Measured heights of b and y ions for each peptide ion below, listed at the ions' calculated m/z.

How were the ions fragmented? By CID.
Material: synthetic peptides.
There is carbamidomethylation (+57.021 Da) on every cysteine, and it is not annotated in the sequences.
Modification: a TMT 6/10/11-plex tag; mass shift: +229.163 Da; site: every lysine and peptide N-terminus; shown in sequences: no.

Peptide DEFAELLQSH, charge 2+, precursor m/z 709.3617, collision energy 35
934.472;100 <b6>
1047.556;92 <b7>
821.388;90 <b5>
1175.615;83 <b8>
1262.647;55 <b9>
243.109;23 <y2>
597.336;19 <y5>
692.345;19 <b4>
484.251;14 <y4>
621.308;10 <b3>
345.197;9 <b1>
371.167;9 <y3>
474.240;9 <b2>
944.484;6 <y8>
1073.526;6 <y9>
726.378;3 <y6>
797.415;3 <y7>

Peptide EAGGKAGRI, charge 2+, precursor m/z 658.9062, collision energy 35
593.359;100 <b8(2+)>
479.803;97 <y8(2+)>
958.600;33 <y8>
887.562;25 <y7>
359.213;24 <b1>
430.250;24 <b2>
487.271;18 <b3>
544.293;17 <b4>
515.308;8 <b7(2+)>
972.588;8 <b6>
1029.609;8 <b7>
416.262;7 <y4>
830.541;7 <y6>
901.551;7 <b5>
415.774;6 <y6(2+)>
451.279;5 <b5(2+)>
288.203;3 <y2>
387.263;3 <y5(2+)>
345.224;2 <y3>
444.285;2 <y7(2+)>
773.519;2 <y5>

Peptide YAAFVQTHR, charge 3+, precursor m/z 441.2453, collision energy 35
682.376;100 <b4>
541.284;98 <y4>
429.733;83 <y7(2+)>
413.226;57 <y3>
535.308;50 <b3>
320.680;26 <y5(2+)>
640.353;19 <y5>
781.445;17 <b5>
312.178;14 <y2>
574.309;14 <b8(2+)>
394.214;12 <y6(2+)>
393.234;10 <b1>
175.119;7 <y1>
271.146;7 <y4(2+)>
464.271;7 <b2>
207.116;5 <y3(2+)>
156.593;2 <y2(2+)>
465.251;2 <y8(2+)>

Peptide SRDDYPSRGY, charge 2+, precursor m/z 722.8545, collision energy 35
742.352;100 <y6>
703.357;86 <b4>
588.330;22 <b3>
857.379;22 <y7>
603.807;12 <b8(2+)>
579.289;11 <y5>
473.303;7 <b2>
972.406;6 <y8>
632.318;5 <b9(2+)>
866.421;5 <b5>
395.204;1 <y3>
482.236;1 <y4>

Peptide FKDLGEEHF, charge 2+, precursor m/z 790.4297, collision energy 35
707.890;100 <b8(2+)>
849.523;52 <b3>
639.361;50 <b7(2+)>
731.336;30 <y6>
1277.714;19 <b7>
574.839;15 <b6(2+)>
1148.672;12 <b6>
303.145;5 <y2>
618.252;5 <y5>
734.497;5 <b2>
962.608;5 <b4>
1019.629;5 <b5>
510.318;3 <b5(2+)>
1203.621;3 <y8>
432.188;2 <y3>
561.230;2 <y4>
602.314;2 <y8(2+)>
846.363;2 <y7>
481.807;1 <b4(2+)>

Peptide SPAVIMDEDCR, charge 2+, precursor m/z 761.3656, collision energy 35
1187.582;100 <b9>
335.150;94 <y2>
943.512;61 <b7>
1205.529;52 <y10>
579.219;41 <y4>
584.361;29 <b4>
697.445;26 <b5>
317.202;22 <b1>
938.371;16 <y7>
1072.555;13 <b8>
825.287;12 <y6>
485.292;10 <b3>
828.485;9 <b6>
450.177;6 <y3>
694.246;6 <y5>
1037.439;6 <y8>
1347.612;6 <b10>
1108.476;3 <y9>
603.268;2 <y10(2+)>

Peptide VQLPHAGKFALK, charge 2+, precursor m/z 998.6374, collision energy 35
1426.893;100 <y9>
713.950;43 <y9(2+)>
457.297;41 <b2>
570.381;39 <b3>
1121.745;29 <y6>
811.003;18 <b11(2+)>
875.530;18 <b6>
1192.782;18 <y7>
804.493;16 <b5>
834.522;13 <y11(2+)>
1620.999;13 <b11>
754.461;12 <b10(2+)>
707.465;11 <y4>
376.276;10 <y1>
329.239;9 <b1>
1329.841;9 <y8>
1539.978;9 <y10>
770.492;8 <y10(2+)>
1507.915;8 <b10>
1289.809;7 <b8>
1436.878;7 <b9>
1668.036;7 <y11>
489.360;6 <y2>
560.397;6 <y3>
665.424;5 <y8(2+)>
645.408;4 <b8(2+)>
718.943;4 <b9(2+)>
932.552;4 <b7>
1064.723;4 <y5>
561.376;2 <y6(2+)>
596.895;2 <y7(2+)>
667.434;2 <b4>

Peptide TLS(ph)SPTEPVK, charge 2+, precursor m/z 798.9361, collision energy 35
572.397;100 <y3>
986.572;86 <y7>
899.540;53 <y6>
376.276;45 <y1>
1025.475;33 <b7>
701.440;29 <y4>
444.302;17 <b2>
1221.597;13 <b9>
611.300;10 <b3>
331.218;9 <b1>
698.332;8 <b4>
896.433;7 <b6>
1153.570;6 <y8>
475.344;4 <y2>
1266.654;2 <y9>
493.790;1 <y7(2+)>
633.831;1 <y9(2+)>